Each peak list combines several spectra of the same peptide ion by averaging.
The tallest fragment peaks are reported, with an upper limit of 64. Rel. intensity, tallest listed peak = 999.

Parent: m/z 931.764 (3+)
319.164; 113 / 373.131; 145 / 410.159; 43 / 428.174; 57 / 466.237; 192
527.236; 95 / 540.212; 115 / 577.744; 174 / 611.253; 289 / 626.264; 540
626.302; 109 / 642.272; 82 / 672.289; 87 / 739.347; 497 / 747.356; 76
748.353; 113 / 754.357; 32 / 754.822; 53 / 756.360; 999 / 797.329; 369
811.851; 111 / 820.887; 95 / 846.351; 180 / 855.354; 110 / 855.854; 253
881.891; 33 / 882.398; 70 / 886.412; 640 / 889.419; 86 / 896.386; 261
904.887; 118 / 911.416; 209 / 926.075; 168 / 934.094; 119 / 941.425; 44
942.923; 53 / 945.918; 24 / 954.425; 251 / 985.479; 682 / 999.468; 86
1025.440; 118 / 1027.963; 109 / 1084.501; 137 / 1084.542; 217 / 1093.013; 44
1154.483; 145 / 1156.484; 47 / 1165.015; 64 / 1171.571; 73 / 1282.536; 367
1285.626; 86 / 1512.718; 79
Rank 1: HEC[+57.0215]LAWLDEQPENSVVFLC[+57.0215]FGSR (confidence 99%)
Matched intensity: 82%; Residues whose order the peaks leave open: H1-L4, L7-D8, P11-E12, G21-R23
Fragment annotation: {"319.164": "y3", "373.131": "internal-DEQ", "428.174": "internal-PENS", "466.237": "y4", "527.236": "internal-PENSV", "540.212": "b4", "577.744": "b9 2+", "611.253": "b5", "626.264": "y5", "626.302": "internal-PENSVV", "739.347": "y6", "747.356": "y13-H2O 2+", "754.822": "b12 2+", "756.360": "y13 2+", "797.329": "b6", "811.851": "b13 2+", "846.351": "b14-H2O 2+", "855.354": "b14 2+", "886.412": "y7", "896.386": "b15-NH3 2+", "904.887": "b15 2+", "926.075": "precursor-NH3 3+", "945.918": "b16-NH3 2+", "954.425": "b16 2+", "985.479": "y8", "1025.440": "b8", "1027.963": "b17 2+", "1084.501": "b18 2+", "1084.542": "y9", "1154.483": "b9", "1171.571": "y10", "1282.536": "b10", "1285.626": "y11"}

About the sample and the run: The specimen is from Zea mays. The experiment used CID for fragmentation.